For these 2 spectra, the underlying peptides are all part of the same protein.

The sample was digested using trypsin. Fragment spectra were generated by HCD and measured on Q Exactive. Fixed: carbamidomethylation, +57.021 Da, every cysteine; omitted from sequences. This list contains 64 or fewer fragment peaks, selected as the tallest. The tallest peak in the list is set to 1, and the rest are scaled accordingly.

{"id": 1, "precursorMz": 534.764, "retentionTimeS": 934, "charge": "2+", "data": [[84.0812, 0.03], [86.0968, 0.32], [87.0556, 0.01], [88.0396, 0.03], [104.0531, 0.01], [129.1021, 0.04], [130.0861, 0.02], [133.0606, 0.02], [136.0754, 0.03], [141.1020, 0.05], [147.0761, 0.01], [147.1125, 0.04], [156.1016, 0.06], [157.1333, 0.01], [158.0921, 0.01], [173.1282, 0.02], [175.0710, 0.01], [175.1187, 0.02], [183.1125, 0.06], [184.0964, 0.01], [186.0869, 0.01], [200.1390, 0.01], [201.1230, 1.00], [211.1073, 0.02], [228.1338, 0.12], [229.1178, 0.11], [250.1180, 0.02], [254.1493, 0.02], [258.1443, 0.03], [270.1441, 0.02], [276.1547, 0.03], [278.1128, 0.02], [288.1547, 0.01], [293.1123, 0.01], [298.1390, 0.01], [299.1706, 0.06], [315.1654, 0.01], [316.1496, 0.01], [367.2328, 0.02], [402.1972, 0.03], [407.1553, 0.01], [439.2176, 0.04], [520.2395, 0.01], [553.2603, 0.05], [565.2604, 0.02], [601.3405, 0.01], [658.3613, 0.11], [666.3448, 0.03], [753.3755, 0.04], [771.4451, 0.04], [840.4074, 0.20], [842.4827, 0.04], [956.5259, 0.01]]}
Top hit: DISSLNYEK
Conf.: confident
Peak annotations: 147.1125 (y1 +K); 276.1547 (y2 +E); 439.2176 (y3 +Y); 553.2603 (y4 +N); 666.3448 (y5 +L); 753.3755 (y6 +S); 840.4074 (y7 +S); 229.1178 (b2 +DI); 316.1496 (b3 +S); 129.1021 (y1-H2O); 130.0861 (y1-NH3); 258.1443 (y2-H2O); 211.1073 (b2-H2O); 298.1390 (b3-H2O); 88.0396 (a1); 201.1230 (a2); 288.1547 (a3); 147.0761 (internal SS-CO); 175.0710 (internal SS); 200.1390 (internal LN-CO); 228.1338 (internal LN); 250.1180 (internal NY-CO); 278.1128 (internal NY); 293.1123 (internal YE); 315.1654 (internal SLN); 402.1972 (internal SSLN); 407.1553 (internal NYE); 520.2395 (internal LNYE); 84.0812 (immonium K-NH3); 86.0968 (immonium L/I); 87.0556 (immonium N); 136.0754 (immonium Y)

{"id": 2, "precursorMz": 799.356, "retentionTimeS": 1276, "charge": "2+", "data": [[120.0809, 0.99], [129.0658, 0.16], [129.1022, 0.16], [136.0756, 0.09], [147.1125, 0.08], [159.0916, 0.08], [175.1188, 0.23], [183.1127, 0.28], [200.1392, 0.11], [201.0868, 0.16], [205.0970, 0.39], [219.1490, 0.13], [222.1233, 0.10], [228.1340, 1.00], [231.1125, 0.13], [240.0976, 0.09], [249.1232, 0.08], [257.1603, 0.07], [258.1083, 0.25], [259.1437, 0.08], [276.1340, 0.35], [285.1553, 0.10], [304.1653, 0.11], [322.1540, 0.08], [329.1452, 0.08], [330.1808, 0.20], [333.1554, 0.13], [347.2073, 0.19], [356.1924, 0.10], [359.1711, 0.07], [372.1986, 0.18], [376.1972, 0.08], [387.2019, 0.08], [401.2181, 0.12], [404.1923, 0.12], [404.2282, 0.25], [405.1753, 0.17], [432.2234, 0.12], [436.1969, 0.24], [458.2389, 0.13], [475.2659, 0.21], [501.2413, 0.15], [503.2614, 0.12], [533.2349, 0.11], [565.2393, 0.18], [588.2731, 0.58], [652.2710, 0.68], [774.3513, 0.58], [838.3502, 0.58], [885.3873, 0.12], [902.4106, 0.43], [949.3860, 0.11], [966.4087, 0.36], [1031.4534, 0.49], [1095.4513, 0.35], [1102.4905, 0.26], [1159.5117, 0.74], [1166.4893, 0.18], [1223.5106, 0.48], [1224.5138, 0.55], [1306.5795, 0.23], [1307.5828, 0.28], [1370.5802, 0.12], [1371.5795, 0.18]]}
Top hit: AGVFGAEQWSENM(ox)R
Conf.: confident
Peak annotations: 175.1188 (y1 +R); 322.1540 (y2 +M(ox)); 436.1969 (y3 +N); 565.2393 (y4 +E); 652.2710 (y5 +S); 838.3502 (y6 +W); 966.4087 (y7 +Q); 1095.4513 (y8 +E); 1166.4893 (y9 +A); 1223.5106 (y10 +G); 1370.5802 (y11 +F); 129.0658 (b2 +AG); 228.1340 (b3 +V); 432.2234 (b5 +FG); 503.2614 (b6 +A); 372.1986 (y3-CH4SO); 501.2413 (y4-CH4SO); 588.2731 (y5-CH4SO); 774.3513 (y6-CH4SO); 902.4106 (y7-CH4SO); 949.3860 (y7-NH3); 1031.4534 (y8-CH4SO); 1102.4905 (y9-CH4SO); 1159.5117 (y10-CH4SO); 1306.5795 (y11-CH4SO); 200.1392 (a3); 404.2282 (a5); 475.2659 (a6); 240.0976 (internal GAE-H2O); 258.1083 (internal GAE); 276.1340 (internal FGA); 304.1653 (internal GVF); 329.1452 (internal AEQ); 405.1753 (internal FGAE); 120.0809 (immonium F); 159.0916 (immonium W); 1224.5138 (y10 isotope); 1307.5828 (y11-CH4SO isotope); 1371.5795 (y11 isotope)

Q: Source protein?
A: Phenylacetate-coenzyme A ligase (Cthe_0615, A3DD21, Acetivibrio thermocellus).

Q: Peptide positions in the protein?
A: AGVFGAEQWSENMR (207-220), DISSLNYEK (302-310).

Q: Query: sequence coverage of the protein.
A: The peptides include 23 of the 433 residues of the protein (5%).